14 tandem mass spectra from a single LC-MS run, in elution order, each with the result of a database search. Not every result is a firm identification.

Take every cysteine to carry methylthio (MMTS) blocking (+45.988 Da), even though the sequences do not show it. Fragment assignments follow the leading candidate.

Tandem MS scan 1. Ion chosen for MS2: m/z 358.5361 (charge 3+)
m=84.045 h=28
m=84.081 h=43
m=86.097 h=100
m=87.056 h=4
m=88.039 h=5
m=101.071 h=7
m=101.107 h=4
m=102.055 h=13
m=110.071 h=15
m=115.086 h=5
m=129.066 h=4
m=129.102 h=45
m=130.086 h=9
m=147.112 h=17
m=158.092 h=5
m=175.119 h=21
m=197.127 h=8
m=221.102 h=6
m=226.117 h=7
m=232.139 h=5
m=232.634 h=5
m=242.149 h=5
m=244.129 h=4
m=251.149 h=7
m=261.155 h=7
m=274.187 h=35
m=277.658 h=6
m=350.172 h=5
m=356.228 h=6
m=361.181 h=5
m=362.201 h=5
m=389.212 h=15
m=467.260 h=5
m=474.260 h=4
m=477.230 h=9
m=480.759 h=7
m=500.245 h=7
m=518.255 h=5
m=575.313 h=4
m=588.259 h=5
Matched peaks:
y1+ 147.11
y2+ 261.16
y3+ 362.20
y4+ 477.23
y8++ 480.76
b3+ 356.23
y1-H2O+ 129.10
y1-NH3+ 130.09
y2-NH3+ 244.13
y5-NH3+ 588.26
immonium Q-NH3 84.05
immonium K-NH3 84.08
immonium L/I 86.10
immonium N 87.06
immonium D 88.04
immonium Q 101.07
immonium K 101.11
Assignment: IKNLQDTNK, probability 0.99

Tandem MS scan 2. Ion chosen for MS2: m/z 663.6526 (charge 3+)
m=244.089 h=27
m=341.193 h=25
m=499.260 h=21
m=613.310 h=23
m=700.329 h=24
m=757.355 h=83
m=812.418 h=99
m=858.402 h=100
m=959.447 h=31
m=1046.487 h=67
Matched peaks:
y3+ 341.19
y5+ 499.26
y6+ 613.31
y7+ 700.33
y8+ 757.36
y9+ 858.40
y10+ 959.45
y11+ 1046.49
b7+ 812.42
QD internal 244.09
Assignment: KQLAQDQMSTTGSNSAGHK, probability 0.99

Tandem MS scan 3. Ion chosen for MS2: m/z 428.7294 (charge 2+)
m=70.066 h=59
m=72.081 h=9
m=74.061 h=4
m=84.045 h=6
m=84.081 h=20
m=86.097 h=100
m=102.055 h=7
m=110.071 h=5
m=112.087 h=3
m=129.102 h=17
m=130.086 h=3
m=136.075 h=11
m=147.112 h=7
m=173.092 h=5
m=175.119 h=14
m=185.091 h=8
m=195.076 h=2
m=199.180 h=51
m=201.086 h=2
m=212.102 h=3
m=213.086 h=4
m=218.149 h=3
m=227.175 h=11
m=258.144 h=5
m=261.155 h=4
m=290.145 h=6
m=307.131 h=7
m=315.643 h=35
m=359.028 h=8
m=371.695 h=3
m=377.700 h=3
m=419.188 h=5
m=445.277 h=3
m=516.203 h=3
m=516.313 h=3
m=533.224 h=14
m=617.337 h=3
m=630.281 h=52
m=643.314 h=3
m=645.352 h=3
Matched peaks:
y1+ 175.12
y2+ 290.15
y3+ 419.19
y4+ 533.22
y5+ 630.28
y5++ 315.64
b2+ 227.18
y4-NH3+ 516.20
y5-NH3++ 307.13
a2+ 199.18
PN internal 212.10
immonium P 70.07
immonium E-H2O 84.05
immonium L/I 86.10
immonium E 102.06
immonium R-NH3 112.09
Assignment: ILPNEDR, probability 0.99

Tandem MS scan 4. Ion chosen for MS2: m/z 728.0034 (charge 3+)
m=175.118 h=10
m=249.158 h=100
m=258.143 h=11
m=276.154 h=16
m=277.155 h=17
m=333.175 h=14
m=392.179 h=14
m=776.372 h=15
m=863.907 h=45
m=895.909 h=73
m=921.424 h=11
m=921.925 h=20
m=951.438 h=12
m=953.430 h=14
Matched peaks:
y2+ 276.15
y6+ 776.37
y14++ 895.91
y15++ 953.43
b2+ 277.16
b3+ 392.18
y2-H2O+ 258.14
y14-CH4SO++ 863.91
y15-CH4SO++ 921.42
a2+ 249.16
y15-CH4SO++ 13C 921.93
Assignment: IYDPELM(ox)RQEDEENKEK, probability 0.90

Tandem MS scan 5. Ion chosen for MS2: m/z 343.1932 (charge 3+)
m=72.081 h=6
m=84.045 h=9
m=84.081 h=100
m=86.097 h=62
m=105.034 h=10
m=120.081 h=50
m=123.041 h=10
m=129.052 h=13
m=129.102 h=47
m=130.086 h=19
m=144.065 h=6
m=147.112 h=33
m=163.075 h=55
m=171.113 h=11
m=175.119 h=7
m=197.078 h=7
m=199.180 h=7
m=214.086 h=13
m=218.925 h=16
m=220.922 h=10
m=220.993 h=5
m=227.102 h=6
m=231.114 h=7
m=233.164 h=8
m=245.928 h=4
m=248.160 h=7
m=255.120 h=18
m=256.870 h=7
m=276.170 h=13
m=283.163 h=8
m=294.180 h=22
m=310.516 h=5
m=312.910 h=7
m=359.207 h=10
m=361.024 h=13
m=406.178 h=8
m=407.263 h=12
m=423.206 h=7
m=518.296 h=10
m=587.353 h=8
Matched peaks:
y1+ 147.11
y2+ 294.18
y3+ 407.26
b2+ 276.17
b3+ 423.21
y1-H2O+ 129.10
y1-NH3+ 130.09
y5-H2O+ 587.35
b3-CH4SO+ 359.21
b3-NH3+ 406.18
immonium K-NH3 84.08
immonium L/I 86.10
immonium F 120.08
Assignment: KFM(ox)PTLFK, probability 0.99

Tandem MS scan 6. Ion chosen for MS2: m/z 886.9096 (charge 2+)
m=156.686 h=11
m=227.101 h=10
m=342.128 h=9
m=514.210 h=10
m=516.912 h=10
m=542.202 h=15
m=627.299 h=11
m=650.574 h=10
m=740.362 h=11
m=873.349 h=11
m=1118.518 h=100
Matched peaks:
y10+ 1118.52
b5+ 542.20
PE internal 227.10
PED internal 342.13
Assignment: APEDELPTESDDDLVK, probability 0.60

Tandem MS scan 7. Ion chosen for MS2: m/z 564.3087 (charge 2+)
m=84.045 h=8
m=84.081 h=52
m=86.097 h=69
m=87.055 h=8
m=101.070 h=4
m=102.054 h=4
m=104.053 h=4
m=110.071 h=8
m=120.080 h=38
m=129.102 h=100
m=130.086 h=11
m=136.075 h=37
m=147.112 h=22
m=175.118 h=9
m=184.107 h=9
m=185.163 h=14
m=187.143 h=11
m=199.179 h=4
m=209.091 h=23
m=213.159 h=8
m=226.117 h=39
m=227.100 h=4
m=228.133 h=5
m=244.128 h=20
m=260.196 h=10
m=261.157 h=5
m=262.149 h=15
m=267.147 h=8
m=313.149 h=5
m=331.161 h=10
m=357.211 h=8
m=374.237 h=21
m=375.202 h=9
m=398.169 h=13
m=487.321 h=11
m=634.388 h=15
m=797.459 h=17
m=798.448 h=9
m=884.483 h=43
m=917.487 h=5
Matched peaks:
y1+ 147.11
y2+ 260.20
y3+ 374.24
y4+ 487.32
y5+ 634.39
y7+ 884.48
b2+ 244.13
b3+ 331.16
y1-H2O+ 129.10
y1-NH3+ 130.09
y3-NH3+ 357.21
b2-H2O+ 226.12
b2-NH3+ 227.10
b3-H2O+ 313.15
LN internal 228.13
FL internal 261.16
FLN internal 375.20
SYF internal 398.17
immonium K-NH3 84.08
immonium L/I 86.10
immonium N 87.06
immonium F 120.08
immonium Y 136.08
Assignment: DKSYFLNLK, probability 0.99

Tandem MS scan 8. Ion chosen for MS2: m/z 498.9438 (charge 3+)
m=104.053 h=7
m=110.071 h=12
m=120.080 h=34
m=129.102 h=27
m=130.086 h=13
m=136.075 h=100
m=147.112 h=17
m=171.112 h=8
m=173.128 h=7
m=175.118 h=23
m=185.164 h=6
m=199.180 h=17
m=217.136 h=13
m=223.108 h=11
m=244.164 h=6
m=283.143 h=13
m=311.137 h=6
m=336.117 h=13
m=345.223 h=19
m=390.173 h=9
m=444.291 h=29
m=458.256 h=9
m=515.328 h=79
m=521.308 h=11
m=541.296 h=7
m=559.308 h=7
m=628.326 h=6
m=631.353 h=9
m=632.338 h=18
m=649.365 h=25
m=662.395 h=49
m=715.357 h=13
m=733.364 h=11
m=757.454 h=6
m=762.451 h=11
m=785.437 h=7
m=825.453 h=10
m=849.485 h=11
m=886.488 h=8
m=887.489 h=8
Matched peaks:
y1+ 147.11
y4+ 521.31
y5+ 649.37
y6+ 762.45
y7+ 849.49
b4+ 458.26
b5+ 559.31
b7+ 733.36
y1-H2O+ 129.10
y1-NH3+ 130.09
y5-NH3+ 632.34
b5-H2O+ 541.30
b6-H2O+ 628.33
b7-H2O+ 715.36
QNF internal 390.17
immonium F 120.08
Assignment: KITDTSSLQNFIK, probability 0.99

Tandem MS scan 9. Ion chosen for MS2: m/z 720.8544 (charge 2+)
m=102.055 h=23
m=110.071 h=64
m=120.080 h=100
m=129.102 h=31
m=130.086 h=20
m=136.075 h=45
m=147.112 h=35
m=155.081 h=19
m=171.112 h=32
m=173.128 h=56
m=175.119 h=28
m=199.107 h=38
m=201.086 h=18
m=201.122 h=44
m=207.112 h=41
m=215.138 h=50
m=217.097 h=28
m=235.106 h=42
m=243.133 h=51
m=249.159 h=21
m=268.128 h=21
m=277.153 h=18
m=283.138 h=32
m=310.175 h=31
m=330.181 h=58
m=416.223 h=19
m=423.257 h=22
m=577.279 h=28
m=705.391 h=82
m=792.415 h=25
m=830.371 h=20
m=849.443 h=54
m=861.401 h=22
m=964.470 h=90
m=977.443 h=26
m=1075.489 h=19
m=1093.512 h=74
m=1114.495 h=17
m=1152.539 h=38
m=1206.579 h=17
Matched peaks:
y1+ 147.11
y2+ 310.18
y3+ 423.26
y6+ 705.39
y7+ 792.42
y8+ 849.44
y9+ 964.47
y10+ 1093.51
b2+ 235.11
y1-H2O+ 129.10
y1-NH3+ 130.09
y8-H2O++ 416.22
b2-H2O+ 217.10
b3-H2O+ 330.18
b11-NH3+ 1114.50
a2+ 207.11
SL-CO internal 173.13
SL internal 201.12
LE-CO internal 215.14
LE internal 243.13
LY-CO internal 249.16
LY internal 277.15
PNA internal 283.14
immonium E 102.06
immonium F 120.08
immonium Y 136.08
Assignment: FSLEDGSPNALYK, probability 0.99

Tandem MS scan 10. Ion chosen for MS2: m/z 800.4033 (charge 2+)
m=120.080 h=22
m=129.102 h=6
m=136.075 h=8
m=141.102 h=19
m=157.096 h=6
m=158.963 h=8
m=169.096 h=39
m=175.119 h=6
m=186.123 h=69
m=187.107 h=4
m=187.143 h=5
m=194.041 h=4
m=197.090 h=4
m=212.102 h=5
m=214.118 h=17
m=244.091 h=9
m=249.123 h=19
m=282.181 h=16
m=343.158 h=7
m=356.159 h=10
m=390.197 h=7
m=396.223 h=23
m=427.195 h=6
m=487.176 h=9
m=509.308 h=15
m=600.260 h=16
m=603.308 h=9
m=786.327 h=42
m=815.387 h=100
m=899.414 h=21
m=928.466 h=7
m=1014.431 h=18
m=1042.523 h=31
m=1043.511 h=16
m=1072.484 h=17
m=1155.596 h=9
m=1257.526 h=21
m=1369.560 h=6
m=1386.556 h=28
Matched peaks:
y3+ 390.20
y5+ 603.31
y7+ 815.39
y8+ 928.47
y9+ 1042.52
y10+ 1155.60
y1-H2O+ 129.10
b3-H2O+ 356.16
b4-H2O+ 427.20
a2+ 249.12
PAI internal 282.18
VNE internal 343.16
PAIN internal 396.22
PAINI internal 509.31
immonium F 120.08
Assignment: EFPAINIPDNVNEK, probability 0.90

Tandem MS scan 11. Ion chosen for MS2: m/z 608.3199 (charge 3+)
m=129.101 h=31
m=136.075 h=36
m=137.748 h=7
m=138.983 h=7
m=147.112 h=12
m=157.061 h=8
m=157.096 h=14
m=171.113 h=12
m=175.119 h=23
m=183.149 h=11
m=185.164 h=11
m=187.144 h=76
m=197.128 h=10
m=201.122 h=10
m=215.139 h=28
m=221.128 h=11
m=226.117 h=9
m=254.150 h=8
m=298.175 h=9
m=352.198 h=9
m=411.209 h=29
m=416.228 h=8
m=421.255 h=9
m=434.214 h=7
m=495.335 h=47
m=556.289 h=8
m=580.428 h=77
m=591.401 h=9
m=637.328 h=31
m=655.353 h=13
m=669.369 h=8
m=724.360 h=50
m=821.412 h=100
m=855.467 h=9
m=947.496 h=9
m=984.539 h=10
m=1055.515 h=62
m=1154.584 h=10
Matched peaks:
y1+ 175.12
y3+ 421.26
y5+ 637.33
y6+ 724.36
y7+ 821.41
y7++ 411.21
y9+ 1055.52
y10+ 1154.58
b2+ 171.11
b6+ 669.37
b8+ 855.47
b9-H2O+ 984.54
TL-CO internal 187.14
TL-H2O internal 197.13
TL internal 215.14
TLH internal 352.20
Assignment: IGFTLHVSFPSSEVFR, probability 0.99

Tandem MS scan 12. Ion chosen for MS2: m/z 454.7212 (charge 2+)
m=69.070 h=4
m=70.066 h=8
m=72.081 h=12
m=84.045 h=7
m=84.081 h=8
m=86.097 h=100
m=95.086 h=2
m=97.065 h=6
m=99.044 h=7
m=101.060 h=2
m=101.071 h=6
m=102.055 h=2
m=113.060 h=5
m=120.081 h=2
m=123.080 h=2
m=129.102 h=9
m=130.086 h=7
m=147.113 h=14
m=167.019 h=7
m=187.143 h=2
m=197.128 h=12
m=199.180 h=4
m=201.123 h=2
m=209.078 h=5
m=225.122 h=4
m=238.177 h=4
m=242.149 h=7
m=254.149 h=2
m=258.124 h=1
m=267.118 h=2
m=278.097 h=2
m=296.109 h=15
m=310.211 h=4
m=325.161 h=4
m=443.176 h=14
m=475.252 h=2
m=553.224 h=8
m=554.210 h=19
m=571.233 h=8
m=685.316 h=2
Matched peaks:
y1+ 147.11
y2+ 296.11
y3+ 443.18
y4+ 571.23
b2+ 225.12
y1-H2O+ 129.10
y1-NH3+ 130.09
y2-H2O+ 278.10
y4-H2O+ 553.22
y4-NH3+ 554.21
a1+ 84.05
a2+ 197.13
a3+ 310.21
IQ internal 242.15
immonium K-NH3 84.08
immonium L/I 86.10
immonium Q 101.07
immonium F 120.08
Assignment: (pyro)-QLIQFCK, probability 0.99

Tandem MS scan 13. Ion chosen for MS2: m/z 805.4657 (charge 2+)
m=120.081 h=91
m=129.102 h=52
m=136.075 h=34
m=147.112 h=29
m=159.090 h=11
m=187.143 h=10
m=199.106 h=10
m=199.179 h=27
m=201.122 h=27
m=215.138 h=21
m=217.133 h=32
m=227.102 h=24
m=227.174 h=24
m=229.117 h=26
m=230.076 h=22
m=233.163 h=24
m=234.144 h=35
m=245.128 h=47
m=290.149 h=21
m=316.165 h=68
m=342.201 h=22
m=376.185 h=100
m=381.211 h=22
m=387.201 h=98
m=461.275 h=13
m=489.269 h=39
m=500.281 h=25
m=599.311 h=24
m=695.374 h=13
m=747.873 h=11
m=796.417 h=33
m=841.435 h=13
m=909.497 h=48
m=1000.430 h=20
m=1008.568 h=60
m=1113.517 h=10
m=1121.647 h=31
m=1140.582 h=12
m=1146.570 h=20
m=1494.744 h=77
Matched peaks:
y1+ 147.11
y2+ 234.14
y3+ 381.21
y6+ 695.37
y7+ 796.42
y8+ 909.50
y9+ 1008.57
y10+ 1121.65
b3+ 376.19
b4+ 489.27
y1-H2O+ 129.10
a2+ 233.16
a4+ 461.28
DLL internal 342.20
immonium F 120.08
Assignment: IFDLLVLTSNIFSK, probability 0.98

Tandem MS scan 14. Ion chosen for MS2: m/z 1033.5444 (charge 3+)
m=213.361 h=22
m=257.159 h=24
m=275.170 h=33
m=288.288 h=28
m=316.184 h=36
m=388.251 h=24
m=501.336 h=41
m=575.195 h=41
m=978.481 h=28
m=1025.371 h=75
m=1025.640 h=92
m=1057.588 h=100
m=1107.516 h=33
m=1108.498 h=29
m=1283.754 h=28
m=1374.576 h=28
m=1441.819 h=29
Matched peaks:
y2+ 275.17
y3+ 388.25
y4+ 501.34
y9+ 1057.59
y11+ 1283.75
y13+ 1441.82
b5+ 575.20
b14+ 1374.58
y2-H2O+ 257.16
Assignment: SQDDEIGDGTTGVVVLASALLDQALELIQK, probability 0.90

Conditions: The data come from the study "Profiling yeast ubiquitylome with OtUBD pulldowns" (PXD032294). Sample organism: Saccharomyces cerevisiae. Conditions of this sample: material: whole cell lysate, affinity pulldown eluate; medium: YPD; time: mid-exponential phase. The digestion used trypsin. The data come from Q Exactive.